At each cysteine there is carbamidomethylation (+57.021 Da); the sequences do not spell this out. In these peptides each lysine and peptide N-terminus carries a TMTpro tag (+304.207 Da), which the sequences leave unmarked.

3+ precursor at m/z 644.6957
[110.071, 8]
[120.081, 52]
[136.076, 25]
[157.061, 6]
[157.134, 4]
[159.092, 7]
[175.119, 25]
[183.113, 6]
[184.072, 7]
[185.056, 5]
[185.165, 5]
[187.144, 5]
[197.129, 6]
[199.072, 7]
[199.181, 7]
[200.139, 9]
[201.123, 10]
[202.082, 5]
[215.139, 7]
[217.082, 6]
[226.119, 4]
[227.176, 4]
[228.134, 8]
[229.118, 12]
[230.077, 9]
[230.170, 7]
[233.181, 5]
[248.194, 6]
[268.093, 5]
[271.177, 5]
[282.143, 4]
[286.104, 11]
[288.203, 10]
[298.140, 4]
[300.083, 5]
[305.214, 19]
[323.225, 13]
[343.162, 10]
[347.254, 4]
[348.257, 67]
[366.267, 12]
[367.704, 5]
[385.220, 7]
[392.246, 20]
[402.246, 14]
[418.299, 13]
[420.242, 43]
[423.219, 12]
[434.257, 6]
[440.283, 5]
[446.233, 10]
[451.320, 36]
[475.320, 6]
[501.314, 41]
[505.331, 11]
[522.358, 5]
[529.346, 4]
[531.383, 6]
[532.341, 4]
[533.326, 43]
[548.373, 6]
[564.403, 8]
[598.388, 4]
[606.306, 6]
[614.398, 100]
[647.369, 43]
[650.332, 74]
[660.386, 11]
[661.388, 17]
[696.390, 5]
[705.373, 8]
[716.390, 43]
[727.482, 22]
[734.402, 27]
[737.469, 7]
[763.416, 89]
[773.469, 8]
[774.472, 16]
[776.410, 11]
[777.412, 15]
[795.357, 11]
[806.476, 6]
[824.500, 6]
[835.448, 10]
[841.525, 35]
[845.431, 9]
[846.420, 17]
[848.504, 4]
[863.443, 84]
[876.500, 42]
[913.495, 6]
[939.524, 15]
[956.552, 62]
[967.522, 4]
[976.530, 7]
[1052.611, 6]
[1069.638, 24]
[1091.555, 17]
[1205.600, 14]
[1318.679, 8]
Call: N[Deamidated]LNSEIDNILVNLR
Confidence: 99%
Mods: deamidation on N1
Chemical formula: C77[13C]7H143N21[15N]2O28
Error: +0.2 ppm
Matched intensity: 54%
Bonds covered: 13 of 13
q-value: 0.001
Peak assignments: y1 = 175.119, y2 = 288.203, y3 = 402.246, y4 = 501.314, y5 = 614.398, y6 = 727.482, y7 = 841.525, y8 = 956.552, y9 = 1069.638, b1 = 420.242, b2 = 533.326, b3 = 647.369, b4 = 734.402, b5 = 863.443, b6 = 976.530, b7 = 1091.555, b8 = 1205.600, b9 = 1318.679, y2-NH3 = 271.177, y3-NH3 = 385.220, y7-NH3 = 824.500, y8-NH3 = 939.524, y9-NH3 = 1052.611, b4-H2O = 716.390, b5-H2O = 845.431, b5-NH3 = 846.420, a1 = 392.246, a2 = 505.331, a5 = 835.448, NS-H2O internal = 184.072, SE-H2O internal = 199.072, IL-CO internal = 199.181, LN-CO internal = 200.139, ID-CO internal = 201.123, NS internal = 202.082, SE internal = 217.082, IL internal = 227.176, LN internal = 228.134, ID internal = 229.118, DN internal = 230.077, IDN internal = 343.162, NILV internal = 440.283, tag ion = 305.214

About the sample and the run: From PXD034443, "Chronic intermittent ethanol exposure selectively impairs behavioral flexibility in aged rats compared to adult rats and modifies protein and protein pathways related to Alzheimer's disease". The sample was taken from Rattus norvegicus. The sample: material: hippocampus; time: aged (70 weeks old at start); tmt mix: ethanol gavage and water gavage rats; fraction: 1. Digestion enzyme: trypsin. Acquisition instrument: Q Exactive HF.